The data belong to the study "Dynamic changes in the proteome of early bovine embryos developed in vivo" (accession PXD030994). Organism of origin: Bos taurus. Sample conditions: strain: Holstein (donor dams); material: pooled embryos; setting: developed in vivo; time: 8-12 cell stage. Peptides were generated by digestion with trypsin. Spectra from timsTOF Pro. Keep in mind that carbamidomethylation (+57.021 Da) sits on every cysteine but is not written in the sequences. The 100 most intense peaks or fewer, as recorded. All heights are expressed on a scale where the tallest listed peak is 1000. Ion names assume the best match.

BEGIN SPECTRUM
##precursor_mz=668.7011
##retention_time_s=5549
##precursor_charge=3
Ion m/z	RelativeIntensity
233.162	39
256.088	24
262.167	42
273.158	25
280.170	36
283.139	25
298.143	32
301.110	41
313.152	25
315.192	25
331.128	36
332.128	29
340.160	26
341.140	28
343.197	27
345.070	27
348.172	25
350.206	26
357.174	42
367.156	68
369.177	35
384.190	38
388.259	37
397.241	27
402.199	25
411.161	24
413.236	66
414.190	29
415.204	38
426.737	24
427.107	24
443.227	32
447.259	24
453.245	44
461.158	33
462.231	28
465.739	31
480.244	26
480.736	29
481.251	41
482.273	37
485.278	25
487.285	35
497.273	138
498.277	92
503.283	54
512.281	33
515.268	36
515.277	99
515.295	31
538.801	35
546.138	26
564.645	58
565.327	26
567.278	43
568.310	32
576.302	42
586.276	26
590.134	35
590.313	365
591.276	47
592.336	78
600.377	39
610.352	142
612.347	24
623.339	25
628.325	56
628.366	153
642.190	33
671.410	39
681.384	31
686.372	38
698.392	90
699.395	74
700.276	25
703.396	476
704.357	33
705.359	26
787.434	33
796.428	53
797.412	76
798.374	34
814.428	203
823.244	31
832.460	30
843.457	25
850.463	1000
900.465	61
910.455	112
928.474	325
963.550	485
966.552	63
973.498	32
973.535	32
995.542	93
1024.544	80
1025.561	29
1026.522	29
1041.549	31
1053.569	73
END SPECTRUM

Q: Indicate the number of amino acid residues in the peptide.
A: Its length is 18 residues.

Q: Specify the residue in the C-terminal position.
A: K = lysine.

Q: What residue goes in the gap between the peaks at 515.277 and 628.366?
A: Peak-to-peak difference 113.089; matches leucine or isoleucine (L/I), residue mass 113.084.

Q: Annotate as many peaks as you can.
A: y3 = 388.259, y4 = 503.283, y5 = 590.313, y6 = 703.396, y7 = 850.463, y8 = 963.550, y8^2 = 482.273, b4 = 402.199, b5 = 515.277, b6 = 628.366, b8 = 814.428, b9 = 928.474, b10 = 1041.549, y4-H2O = 485.278, y6-NH3 = 686.372, y6-H2O^2 = 343.197, y7-H2O = 832.460, b3-H2O = 283.139, b4-H2O = 384.190, b5-H2O = 497.273, b6-H2O = 610.352, b7-H2O = 681.384, b8-H2O = 796.428, b8-NH3 = 797.412, b9-H2O = 910.455, b10-NH3 = 1024.544, a3 = 273.158, a5 = 487.285, internal DQI = 357.174, internal IIAD = 413.236, b5-H2O+i = 498.277

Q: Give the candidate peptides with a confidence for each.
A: QATTIIADNIIFLSDQIK [high]

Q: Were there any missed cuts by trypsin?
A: None present.

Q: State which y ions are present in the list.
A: y3, y4, y5, y6, y7 and y8.